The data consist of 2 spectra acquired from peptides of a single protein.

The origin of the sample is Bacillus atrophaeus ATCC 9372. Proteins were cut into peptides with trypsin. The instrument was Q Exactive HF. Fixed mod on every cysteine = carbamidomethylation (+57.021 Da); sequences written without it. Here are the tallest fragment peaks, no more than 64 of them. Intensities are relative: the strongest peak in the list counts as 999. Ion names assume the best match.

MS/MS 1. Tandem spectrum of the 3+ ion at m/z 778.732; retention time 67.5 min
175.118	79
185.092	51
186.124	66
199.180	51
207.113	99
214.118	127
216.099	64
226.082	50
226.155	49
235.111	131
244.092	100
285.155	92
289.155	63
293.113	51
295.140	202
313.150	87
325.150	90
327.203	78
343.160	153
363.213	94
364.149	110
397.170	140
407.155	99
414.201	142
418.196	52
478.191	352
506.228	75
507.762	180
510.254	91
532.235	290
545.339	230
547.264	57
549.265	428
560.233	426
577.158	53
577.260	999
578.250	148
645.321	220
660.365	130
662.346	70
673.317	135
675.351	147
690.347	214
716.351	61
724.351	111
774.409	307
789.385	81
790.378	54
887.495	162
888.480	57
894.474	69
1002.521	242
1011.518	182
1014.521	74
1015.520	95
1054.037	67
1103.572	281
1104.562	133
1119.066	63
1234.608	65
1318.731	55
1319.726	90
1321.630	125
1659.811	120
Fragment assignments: y7 at 774.409, y10 at 1103.572, y9 at 1002.521, y5 at 545.339, b3-H2O at 295.140, y18 2+ at 1011.518, y8 at 887.495, int DIN at 343.160, b6 at 675.351, y6 at 660.365, y12 at 1321.630, y15 at 1659.811, b13 2+ at 724.351, int PHK at 363.213, a3 at 285.155, b3 at 313.150, y1 at 175.118, y16 2+ at 894.474, y11 at 1234.608, y20 2+ at 1119.066, y13-H2O 2+ at 716.351, b5 at 547.264, b2 at 185.092
Top candidate: PSQPHKPLQSMTDINDGLISR
Confidence in the match: almost certain, 99%

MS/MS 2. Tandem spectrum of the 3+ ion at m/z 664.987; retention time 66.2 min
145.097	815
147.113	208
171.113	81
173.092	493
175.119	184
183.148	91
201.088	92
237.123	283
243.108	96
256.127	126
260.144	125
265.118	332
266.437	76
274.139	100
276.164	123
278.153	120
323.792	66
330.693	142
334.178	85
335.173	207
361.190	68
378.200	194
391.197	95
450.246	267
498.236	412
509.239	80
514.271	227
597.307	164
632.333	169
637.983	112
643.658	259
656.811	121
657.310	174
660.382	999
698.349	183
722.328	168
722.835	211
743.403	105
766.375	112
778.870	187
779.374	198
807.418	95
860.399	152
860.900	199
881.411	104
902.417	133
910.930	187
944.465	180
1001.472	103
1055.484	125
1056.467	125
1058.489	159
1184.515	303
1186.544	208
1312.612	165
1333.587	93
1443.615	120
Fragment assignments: a2 at 145.097, b2 at 173.092, y4 at 498.236, int TY at 265.118, y10 at 1184.515, int TY-CO at 237.123, y12 2+ 13C at 722.835, y1 at 147.113, y3 at 335.173, y14 2+ 13C at 860.900, y13 2+ 13C at 779.374, int TYL at 378.200, y13 2+ at 778.870, y15 2+ at 910.930, y6 at 698.349, y11 2+ 13C at 657.310, y12 2+ at 722.328, y11 at 1312.612, y5 at 597.307, y14 2+ at 860.399, y15-NH3 2+ at 902.417, b3-H2O at 256.127, y2-H2O at 260.144, y9 at 1055.484, y11 2+ at 656.811, y2 at 278.153, b3 at 274.139, int NQ at 243.108, int TYLM at 509.239
Top candidate: TATYLMKEDNQTVYGMK
Confidence in the match: almost certain, 99%

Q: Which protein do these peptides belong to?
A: Spore coat protein (BATR1942_02180, A0ABM5LUP9).

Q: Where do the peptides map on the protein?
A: TATYLMKEDNQTVYGMK (62-78), PSQPHKPLQSMTDINDGLISR (79-99).

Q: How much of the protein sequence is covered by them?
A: Covered: 38 of 191 residues = 20%.